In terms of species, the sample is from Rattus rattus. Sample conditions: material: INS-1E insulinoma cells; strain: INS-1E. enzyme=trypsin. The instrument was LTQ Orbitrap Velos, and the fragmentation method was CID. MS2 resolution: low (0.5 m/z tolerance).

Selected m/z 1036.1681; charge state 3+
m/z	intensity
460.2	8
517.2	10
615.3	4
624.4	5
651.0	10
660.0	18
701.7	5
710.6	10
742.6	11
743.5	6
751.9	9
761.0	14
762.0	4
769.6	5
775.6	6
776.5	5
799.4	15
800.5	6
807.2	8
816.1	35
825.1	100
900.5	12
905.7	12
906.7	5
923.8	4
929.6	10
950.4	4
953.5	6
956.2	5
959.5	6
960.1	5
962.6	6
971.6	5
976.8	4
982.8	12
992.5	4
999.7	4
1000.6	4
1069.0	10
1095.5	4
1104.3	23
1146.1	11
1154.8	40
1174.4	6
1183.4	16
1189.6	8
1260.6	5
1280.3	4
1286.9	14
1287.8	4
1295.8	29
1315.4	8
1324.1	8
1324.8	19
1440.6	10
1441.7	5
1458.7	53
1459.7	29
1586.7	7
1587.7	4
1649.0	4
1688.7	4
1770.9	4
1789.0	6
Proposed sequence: (itraq8)-SRVEEPSGTATTQPTAM(ox)AATGPQGPGTGE
Match confidence: firm
Alternative assignments: n/a
Share of listed intensity explained: 78%
Source protein: Forkhead box protein K1 (Foxk1, D3ZU55)
Residues: 691-719
Measured neutral mass: 3105.482 Da
Peak assignments: y5 = 460.2, y6 = 517.2, b9 2+ = 624.4, b10-H2O 2+ = 651.0, b10 2+ = 660.0, b11 2+ = 710.6, y8 = 742.6, y8 isotope = 743.5, b12 2+ = 761.0, y9 = 799.4, y9 isotope = 800.5, b13-H2O 2+ = 816.1, b13 2+ = 825.1, y10 = 900.5, b5 = 905.7, b5 isotope = 906.7, y11-H2O = 953.5, b16 2+ = 959.5, y11 = 971.6, b18 2+ = 1069.0, b19 2+ = 1104.3, b20 2+ = 1154.8, b21 2+ = 1183.4, y13 = 1189.6, y14 = 1260.6, b23-H2O 2+ = 1286.9, b23 2+ = 1295.8, b24-H2O 2+ = 1315.4, b24 2+ = 1324.1, y16-H2O = 1440.6, y16-H2O isotope = 1441.7, y16 = 1458.7, y16 isotope = 1459.7, y17 = 1586.7, y17 isotope = 1587.7, b13 = 1649.0, y19-H2O = 1770.9, y19 = 1789.0